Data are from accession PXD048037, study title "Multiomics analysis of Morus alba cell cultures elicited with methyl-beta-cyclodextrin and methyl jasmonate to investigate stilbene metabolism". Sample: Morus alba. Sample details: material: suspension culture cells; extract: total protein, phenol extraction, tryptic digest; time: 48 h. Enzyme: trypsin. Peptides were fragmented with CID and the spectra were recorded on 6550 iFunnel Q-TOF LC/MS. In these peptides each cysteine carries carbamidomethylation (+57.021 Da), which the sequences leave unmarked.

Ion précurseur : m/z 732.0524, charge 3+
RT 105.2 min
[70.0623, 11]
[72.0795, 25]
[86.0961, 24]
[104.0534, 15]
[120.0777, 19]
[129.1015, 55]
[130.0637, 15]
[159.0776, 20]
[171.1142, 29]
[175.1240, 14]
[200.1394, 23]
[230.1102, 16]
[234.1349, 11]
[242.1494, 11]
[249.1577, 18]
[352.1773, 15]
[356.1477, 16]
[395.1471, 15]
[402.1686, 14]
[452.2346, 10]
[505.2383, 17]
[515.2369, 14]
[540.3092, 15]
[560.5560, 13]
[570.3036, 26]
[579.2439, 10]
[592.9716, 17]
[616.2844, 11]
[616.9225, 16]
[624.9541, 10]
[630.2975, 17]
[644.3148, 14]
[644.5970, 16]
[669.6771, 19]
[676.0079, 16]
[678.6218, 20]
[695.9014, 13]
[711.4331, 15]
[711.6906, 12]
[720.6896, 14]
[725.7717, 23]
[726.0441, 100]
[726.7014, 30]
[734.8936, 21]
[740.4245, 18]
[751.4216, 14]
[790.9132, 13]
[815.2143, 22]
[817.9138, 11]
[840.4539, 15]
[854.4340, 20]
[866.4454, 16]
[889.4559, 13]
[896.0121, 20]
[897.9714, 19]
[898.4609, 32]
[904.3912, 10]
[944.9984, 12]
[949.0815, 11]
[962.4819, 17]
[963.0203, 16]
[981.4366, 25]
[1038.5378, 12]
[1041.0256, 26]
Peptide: IGTQDVNDVLTAIDHVIDAGK
Confidence: 90%
Modifications: none
Calculated monoisotopic mass: 2193.1277 Da
Error: +3.5 ppm
Protein match: Acylamino-acid-releasing enzyme (L484_010277, W9R9J3)
Order taken from the database: T3-Q4, N7-L10, A12-I13, D14-K21
Marked peaks: immonium V = 72.08, immonium L/I = 86.10, y1-H2O = 129.10, b2 = 171.11, b5 = 515.24, y11^2 = 570.30, p-H2O^3 = 726.04, y15^2 = 790.91, y16^2 = 840.45, y8 = 854.43, y17-NH3^2 = 889.46, y17^2 = 897.97, y10 = 1038.54, y20^2 = 1041.03